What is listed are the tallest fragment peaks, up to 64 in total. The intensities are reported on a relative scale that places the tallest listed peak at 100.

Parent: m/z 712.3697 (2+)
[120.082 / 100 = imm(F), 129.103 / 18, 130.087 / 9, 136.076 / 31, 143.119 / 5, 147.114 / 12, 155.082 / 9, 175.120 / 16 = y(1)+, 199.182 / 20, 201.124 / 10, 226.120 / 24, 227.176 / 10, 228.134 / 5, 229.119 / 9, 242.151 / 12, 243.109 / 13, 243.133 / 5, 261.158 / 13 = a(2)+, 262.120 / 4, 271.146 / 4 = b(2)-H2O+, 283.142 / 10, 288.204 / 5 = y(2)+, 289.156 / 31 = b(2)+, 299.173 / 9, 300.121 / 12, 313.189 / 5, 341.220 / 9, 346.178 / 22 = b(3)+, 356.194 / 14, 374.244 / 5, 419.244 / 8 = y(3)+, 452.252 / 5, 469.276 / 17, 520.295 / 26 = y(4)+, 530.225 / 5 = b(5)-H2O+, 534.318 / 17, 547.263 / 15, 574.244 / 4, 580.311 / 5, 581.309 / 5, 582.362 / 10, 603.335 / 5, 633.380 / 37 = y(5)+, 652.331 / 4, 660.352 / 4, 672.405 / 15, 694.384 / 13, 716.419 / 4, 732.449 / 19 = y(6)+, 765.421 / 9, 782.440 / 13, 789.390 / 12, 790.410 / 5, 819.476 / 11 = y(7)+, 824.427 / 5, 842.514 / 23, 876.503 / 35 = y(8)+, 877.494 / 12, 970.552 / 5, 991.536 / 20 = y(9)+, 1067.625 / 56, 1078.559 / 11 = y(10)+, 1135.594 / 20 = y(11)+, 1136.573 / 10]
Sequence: (fo)-IFGSDGSVITMLR - strong
Chemical formula: C62H102N16O20S
Monoisotopic mass: 1422.7177 Da
Precursor mass error: +5.0 ppm
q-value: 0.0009
Neutral mass: 1422.725 Da

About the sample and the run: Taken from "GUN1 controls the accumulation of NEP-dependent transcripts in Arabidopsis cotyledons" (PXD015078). The sample under study is from Arabidopsis thaliana. Sample conditions: strain: Col-0; genotype: wild type; material: seedlings (cotyledons); treatment: lincomycin; time: 6 days after sowing; extract: soluble protein fraction. Proteolysis: trypsin. Run on Q Exactive.